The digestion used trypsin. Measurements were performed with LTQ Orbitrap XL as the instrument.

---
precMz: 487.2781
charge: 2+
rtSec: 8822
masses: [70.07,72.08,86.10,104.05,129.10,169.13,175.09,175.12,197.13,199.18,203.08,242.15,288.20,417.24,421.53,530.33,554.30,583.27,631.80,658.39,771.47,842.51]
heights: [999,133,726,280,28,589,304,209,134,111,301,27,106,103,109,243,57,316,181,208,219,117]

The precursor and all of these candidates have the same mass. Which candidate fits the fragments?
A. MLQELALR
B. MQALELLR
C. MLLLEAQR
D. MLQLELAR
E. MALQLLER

Option: E; peptide: MALQLLER.

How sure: 99%
Peak assignments: 86.10 (imm L/I), 175.09 (a2), 203.08 (b2), 104.05 (imm M), 530.33 (y4), 771.47 (y6), 175.12 (y1), 658.39 (y5), 842.51 (y7), 417.24 (y3), 242.15 (internal-LQ)